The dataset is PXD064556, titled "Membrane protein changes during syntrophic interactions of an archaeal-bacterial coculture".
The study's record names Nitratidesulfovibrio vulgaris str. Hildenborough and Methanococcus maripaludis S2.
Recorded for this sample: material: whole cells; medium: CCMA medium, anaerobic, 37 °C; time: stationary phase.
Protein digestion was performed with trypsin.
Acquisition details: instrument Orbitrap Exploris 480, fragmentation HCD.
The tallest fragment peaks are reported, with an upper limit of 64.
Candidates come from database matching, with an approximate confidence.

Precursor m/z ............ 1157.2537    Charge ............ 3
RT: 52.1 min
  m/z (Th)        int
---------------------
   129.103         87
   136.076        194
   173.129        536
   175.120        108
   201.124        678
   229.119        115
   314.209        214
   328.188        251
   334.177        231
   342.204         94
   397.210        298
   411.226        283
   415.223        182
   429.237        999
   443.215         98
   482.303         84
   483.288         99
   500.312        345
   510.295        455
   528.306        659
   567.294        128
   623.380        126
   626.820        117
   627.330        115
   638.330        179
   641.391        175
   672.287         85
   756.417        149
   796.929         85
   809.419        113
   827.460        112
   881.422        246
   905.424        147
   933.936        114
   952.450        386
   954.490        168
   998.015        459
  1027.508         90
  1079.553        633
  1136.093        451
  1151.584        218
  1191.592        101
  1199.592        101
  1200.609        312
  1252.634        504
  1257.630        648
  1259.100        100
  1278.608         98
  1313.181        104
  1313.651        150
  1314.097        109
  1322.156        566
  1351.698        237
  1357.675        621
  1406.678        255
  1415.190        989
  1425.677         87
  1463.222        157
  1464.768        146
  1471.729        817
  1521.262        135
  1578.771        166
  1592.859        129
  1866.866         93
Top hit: SLLDVLDAENELYSSEVQLVTAKANEAGTAYR 99%
Mods: none | Elemental formula: C150H241N39O55 | Calculated monoisotopic mass: 3468.7260 Da | Mass error: +3.8 ppm | Cleavages seen: 23 of 31 | From protein: Type I secretion outer membrane protein, TolC family (DVU_1013, Q72DB6) | Location: 396-427 | Protein's organism: Nitratidesulfovibrio vulgaris
Peaks accounted for: 175.12: y1 +R, 567.29: y5, 638.33: y6 +A, 881.42: y8 +NE, 952.45: y9 +A, 1151.58: y11 +AK, 1252.63: y12 +T, 626.82: y12 2+, 1351.70: y13 +V, 1464.77: y14 +L, 1592.86: y15 +Q, 796.93: y15 2+, 954.49: y18 2+ +SEV, 998.02: y19 2+ +S, 1079.55: y20 2+ +Y, 1136.09: y21 2+ +L, 1200.61: y22 2+ +E, 1257.63: y23 2+ +N, 1322.16: y24 2+ +E, 1357.68: y25 2+ +A, 1415.19: y26 2+ +D, 1471.73: y27 2+ +L, 1521.26: y28 2+ +V, 1578.77: y29 2+ +D, 201.12: b2 +SL, 314.21: b3 +L, 429.24: b4 +D, 528.31: b5 +V, 641.39: b6 +L, 756.42: b7 +D, 827.46: b8 +A, 1199.59: b11 +ENE, 1191.59: y22-H2O 2+, 1313.65: y24-NH3 2+, 1406.68: y26-NH3 2+, 1463.22: y27-NH3 2+, 411.23: b4-H2O, 510.30: b5-H2O, 623.38: b6-H2O, 173.13: a2, 500.31: a5, 229.12: int LD, 328.19: int LDV, 342.20: int LLD, 443.22: int DVLD, 136.08: immonium Y